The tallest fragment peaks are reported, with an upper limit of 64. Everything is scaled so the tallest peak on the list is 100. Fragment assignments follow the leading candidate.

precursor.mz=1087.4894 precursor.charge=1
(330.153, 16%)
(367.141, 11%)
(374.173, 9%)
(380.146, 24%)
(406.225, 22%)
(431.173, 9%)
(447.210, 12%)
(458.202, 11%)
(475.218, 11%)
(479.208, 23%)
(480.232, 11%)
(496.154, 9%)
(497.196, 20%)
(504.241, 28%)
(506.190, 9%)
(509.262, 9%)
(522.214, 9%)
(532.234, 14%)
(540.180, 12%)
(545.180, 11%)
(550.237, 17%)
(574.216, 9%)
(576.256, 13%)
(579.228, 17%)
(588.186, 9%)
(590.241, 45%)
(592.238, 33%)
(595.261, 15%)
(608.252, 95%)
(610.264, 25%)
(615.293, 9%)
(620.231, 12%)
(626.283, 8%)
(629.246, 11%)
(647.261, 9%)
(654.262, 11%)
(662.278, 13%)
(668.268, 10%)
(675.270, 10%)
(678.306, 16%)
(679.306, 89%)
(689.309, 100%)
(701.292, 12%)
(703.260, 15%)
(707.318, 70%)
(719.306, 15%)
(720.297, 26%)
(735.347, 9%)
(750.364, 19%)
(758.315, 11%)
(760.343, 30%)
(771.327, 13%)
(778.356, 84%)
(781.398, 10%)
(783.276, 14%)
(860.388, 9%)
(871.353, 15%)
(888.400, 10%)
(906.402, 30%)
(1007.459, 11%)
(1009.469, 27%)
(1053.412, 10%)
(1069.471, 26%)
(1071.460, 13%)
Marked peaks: {"480.23": "y4", "595.26": "y5", "758.32": "y6", "330.15": "b3", "608.25": "b5", "707.32": "b6", "778.36": "b7", "906.40": "b8", "475.22": "b4-H2O", "590.24": "b5-H2O", "689.31": "b6-H2O", "760.34": "b7-H2O", "888.40": "b8-H2O", "1069.47": "parent-H2O", "479.21": "int. VTYD"}
Plausible peptides:
* EVTYDVAQY [almost certain]
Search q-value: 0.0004
Protein's organism: Homo sapiens
Precursor neutral mass: 1086.482 Da
Residues the ladder does not order: E1-T3

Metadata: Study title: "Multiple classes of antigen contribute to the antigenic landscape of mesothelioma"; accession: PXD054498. The sample is from Homo sapiens. The workflow contained no protease digestion step. Spectrometer: Bruker Daltonics timsTOF series.